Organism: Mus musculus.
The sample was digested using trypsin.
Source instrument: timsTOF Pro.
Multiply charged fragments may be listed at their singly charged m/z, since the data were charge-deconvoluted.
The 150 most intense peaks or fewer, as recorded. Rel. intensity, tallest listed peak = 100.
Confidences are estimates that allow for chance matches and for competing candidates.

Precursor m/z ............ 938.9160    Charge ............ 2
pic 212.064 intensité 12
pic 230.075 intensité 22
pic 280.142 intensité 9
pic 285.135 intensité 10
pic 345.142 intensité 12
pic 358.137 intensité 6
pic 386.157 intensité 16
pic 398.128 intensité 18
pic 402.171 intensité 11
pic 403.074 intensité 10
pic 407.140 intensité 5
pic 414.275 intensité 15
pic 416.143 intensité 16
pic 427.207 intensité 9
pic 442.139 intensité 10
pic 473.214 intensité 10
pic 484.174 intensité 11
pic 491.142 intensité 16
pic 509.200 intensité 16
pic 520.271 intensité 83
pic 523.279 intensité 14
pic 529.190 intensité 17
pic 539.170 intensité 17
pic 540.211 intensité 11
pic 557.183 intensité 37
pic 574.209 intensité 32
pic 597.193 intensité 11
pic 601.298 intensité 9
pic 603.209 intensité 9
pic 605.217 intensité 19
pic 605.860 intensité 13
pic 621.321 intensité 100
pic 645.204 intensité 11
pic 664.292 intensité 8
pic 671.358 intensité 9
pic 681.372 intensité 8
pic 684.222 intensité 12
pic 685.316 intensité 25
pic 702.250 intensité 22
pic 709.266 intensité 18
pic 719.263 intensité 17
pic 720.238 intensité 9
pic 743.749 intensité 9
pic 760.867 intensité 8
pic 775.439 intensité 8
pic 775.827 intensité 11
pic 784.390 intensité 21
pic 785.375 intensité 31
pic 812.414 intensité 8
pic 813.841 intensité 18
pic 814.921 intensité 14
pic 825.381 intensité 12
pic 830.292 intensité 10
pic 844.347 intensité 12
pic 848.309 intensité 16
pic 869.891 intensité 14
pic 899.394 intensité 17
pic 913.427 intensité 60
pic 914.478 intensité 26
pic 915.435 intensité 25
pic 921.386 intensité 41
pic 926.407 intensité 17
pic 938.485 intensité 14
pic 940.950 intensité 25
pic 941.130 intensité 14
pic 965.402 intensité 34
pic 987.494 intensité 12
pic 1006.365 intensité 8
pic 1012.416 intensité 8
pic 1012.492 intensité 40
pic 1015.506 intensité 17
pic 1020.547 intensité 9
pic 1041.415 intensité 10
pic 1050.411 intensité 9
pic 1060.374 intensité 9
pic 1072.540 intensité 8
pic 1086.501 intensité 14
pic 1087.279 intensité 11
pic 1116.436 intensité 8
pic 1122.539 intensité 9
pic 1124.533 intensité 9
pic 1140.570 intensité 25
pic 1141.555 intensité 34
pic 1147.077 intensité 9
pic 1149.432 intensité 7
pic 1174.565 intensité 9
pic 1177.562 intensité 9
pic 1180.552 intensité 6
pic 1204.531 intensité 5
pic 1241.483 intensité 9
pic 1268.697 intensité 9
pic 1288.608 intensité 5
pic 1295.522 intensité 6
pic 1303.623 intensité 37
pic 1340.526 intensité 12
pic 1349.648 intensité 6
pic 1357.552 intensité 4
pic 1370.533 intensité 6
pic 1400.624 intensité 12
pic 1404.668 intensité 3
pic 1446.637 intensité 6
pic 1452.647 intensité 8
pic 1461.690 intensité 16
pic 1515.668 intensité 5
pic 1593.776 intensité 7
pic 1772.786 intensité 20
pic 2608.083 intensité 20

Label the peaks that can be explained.
m/z 520.271: y4
m/z 621.321: y5 +T
m/z 784.390: y6 +Y
m/z 913.427: y7 +E
m/z 1012.492: y8 +V
m/z 1140.570: y9 +Q
m/z 1303.623: y10 +Y
m/z 1404.668: y11 +T
m/z 1461.690: y12 +G
m/z 230.075: b2 +DN
m/z 416.143: b4 +AD
m/z 574.209: b6 +GT
m/z 1357.552: b12
m/z 1122.539: y9-H2O
m/z 212.064: b2-H2O
m/z 398.128: b4-H2O
m/z 557.183: b6-NH3
m/z 719.263: b7-H2O
m/z 720.238: b7-NH3
m/z 848.309: b8-NH3
m/z 1340.526: b12-NH3
m/z 345.142: internal ADGT
m/z 358.137: internal NADG

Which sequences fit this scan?
* DNADGTYQVEYTPFEK - very high

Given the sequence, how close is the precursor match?
The error is +0.6 ppm relative to the theoretical m/z of 938.9154.